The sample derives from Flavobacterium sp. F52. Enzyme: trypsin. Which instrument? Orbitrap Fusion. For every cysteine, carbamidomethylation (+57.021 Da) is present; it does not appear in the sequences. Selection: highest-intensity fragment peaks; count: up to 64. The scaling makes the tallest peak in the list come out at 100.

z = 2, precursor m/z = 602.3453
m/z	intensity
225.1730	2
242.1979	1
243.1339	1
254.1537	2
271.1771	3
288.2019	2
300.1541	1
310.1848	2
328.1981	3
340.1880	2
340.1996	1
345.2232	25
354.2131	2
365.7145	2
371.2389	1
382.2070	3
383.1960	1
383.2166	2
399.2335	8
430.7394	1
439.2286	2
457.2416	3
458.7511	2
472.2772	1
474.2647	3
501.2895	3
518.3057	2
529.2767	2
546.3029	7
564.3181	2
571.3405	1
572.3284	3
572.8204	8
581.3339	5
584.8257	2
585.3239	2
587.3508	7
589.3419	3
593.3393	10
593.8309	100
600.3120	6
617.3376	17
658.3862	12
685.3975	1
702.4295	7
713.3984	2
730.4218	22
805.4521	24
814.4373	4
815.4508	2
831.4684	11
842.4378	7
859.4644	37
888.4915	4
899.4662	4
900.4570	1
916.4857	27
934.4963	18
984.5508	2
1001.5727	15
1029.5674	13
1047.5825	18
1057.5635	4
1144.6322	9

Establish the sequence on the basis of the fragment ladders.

The precursor has m/z 602.3453 and charge 2+, which gives a neutral mass of 1202.676 Da.

y ladder as read from the C-terminus, with water plus a proton (19.018) as the base:
y2 288.2019: +269.1841 = maybe L/I + R; order not shown
y3 345.2232: +57.0213 = G
y4 474.2647: +129.0415 = E
y5 587.3508: +113.0861 = L/I
y6 658.3862: +71.0354 = A
y7 805.4521: +147.0659 = F
y8 934.4963: +129.0442 = E
y9 1047.5825: +113.0862 = L/I
How far from the last y ion to MH+? 156.10 = R

b ladder, starting at 1.007 for a proton, read from the N-terminus:
b? 399.2335: +398.2262 = an unresolved gap
b? 546.3029: +147.0694 = F
b? 617.3376: +71.0347 = A
b? 730.4218: +113.0842 = L/I
b? 859.4644: +129.0426 = E
b? 916.4857: +57.0213 = G
b? 1029.5674: +113.0817 = L/I
Interval from the last b ion to the full peptide (MH+ less H2O): 156.11 = R

The spectrum matches RLEFALEGIR, whose calculated mass is 1202.677 Da. The masses do not tell L from I, so that choice is not read from the ladders.

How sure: near certain
Peaks accounted for: 242.1979 a2 | 243.1339 int. LE | 271.1771 y2-NH3 | 288.2019 y2 | 300.1541 int. LEG | 328.1981 y3-NH3 | 345.2232 y3 | 365.7145 b6²⁺ | 371.2389 a3 | 382.2070 b3-NH3 | 399.2335 b3 | 457.2416 y4-NH3 | 458.7511 b8²⁺ | 474.2647 y4 | 518.3057 a4 | 529.2767 b4-NH3 | 546.3029 b4 | 587.3508 y5 | 589.3419 a5 | 593.3393 precursor-H2O²⁺ | 593.8309 precursor-NH3²⁺ | 600.3120 b5-NH3 | 617.3376 b5 | 658.3862 y6 | 702.4295 a6 | 713.3984 b6-NH3 | 730.4218 b6 | 805.4521 y7 | 831.4684 a7 | 842.4378 b7-NH3 | 859.4644 b7 | 888.4915 a8 | 899.4662 b8-NH3 | 916.4857 b8 | 934.4963 y8 | 1001.5727 a9 | 1029.5674 b9 | 1047.5825 y9